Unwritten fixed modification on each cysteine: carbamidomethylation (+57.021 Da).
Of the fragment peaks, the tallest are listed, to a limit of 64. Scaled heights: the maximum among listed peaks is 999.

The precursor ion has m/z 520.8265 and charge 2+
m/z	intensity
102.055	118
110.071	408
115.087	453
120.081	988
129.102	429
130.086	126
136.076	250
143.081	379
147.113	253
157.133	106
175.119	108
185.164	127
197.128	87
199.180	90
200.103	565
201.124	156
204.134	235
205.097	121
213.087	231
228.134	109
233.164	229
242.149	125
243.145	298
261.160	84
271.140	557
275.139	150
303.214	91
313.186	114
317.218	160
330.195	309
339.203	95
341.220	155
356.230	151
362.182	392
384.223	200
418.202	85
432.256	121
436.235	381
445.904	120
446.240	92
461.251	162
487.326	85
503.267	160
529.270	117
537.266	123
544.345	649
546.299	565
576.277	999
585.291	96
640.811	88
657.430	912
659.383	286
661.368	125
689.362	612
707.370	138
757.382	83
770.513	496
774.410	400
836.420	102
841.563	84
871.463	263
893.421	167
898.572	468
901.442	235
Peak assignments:
115.087: a2
129.102: y1-H2O
130.086: y1-NH3
143.081: b2
147.113: y1
200.103: b3
204.134: y2
228.134: internal IGG
242.149: internal GAI
243.145: a4
271.140: b4
313.186: internal AGAI
317.218: y3
341.220: internal IIGG
356.230: a5
384.223: b5
487.326: y5
544.345: y6
657.430: y7
770.513: y8
898.572: y10
Potential peptides:
* AAGAIIGGLIGK, 0.99
Molecular formula: C47H85N13O13
Intensity explained: 42%
Backbone bonds with an ion: 9 of 11
Precursor neutral mass: 1039.638 Da
Peptide ends: one end was not made by the enzyme
Order not shown by the fragments: G8-L9

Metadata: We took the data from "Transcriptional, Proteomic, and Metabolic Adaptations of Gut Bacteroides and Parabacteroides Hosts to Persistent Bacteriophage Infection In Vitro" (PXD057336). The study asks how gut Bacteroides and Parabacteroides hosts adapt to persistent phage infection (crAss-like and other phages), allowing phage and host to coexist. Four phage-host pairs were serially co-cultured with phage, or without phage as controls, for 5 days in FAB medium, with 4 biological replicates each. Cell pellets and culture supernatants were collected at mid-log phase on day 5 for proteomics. Enzymatic digestion was performed using trypsin. How were the spectra acquired? On Orbitrap Exploris 480, using HCD.